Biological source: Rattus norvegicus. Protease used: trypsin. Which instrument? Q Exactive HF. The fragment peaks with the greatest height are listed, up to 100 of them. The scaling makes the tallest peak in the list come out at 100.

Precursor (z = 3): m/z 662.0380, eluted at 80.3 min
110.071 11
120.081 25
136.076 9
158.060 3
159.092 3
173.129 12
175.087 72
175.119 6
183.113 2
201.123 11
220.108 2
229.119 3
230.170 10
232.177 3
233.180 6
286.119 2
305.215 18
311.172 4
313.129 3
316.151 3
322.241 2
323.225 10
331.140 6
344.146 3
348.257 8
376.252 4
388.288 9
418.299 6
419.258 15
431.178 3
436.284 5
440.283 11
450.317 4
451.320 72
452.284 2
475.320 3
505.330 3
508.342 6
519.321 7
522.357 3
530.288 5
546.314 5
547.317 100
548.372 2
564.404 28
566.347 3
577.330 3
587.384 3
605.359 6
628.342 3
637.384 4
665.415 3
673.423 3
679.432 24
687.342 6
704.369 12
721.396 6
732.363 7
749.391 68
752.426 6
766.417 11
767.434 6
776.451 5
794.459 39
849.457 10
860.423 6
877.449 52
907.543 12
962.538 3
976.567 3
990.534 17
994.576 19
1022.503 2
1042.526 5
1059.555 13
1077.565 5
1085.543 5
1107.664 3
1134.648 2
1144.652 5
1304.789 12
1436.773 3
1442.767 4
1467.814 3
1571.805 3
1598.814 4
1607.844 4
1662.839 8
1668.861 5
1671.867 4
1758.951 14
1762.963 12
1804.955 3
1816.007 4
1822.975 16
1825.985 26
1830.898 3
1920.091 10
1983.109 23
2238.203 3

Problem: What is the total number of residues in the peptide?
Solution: The peptide has 11 residues.

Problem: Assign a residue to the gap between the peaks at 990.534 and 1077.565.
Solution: Gap: 87.031 | Match: serine (S) | Residue mass: 87.032

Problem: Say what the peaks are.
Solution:
- 451.320: y1
- 564.404: y2
- 679.432: y3
- 794.459: y4
- 907.543: y5
- 994.576: y6
- 1107.664: y7
- 419.258: b1
- 547.317: b2
- 749.391: b3
- 877.449: b4
- 990.534: b5
- 1077.565: b6
- 776.451: y4-H2O
- 976.567: y6-H2O
- 530.288: b2-NH3
- 732.363: b3-NH3
- 860.423: b4-NH3
- 1059.555: b6-H2O
- 519.321: a2
- 721.396: a3
- 849.457: a4
- 962.538: a5
- 173.129: internal LS-CO
- 183.113: internal LS-H2O
- 201.123: internal LS
- 229.119: internal LD
- 316.151: internal SLD
- 331.140: internal QW(ox)
- 344.146: internal LDD
- 431.178: internal SLDD
- 159.092: imm W
- 305.215: intact tag

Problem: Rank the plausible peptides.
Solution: (tmtpro)-NQW(ox)QLSLDDLK(tmtpro) (confidence 90%)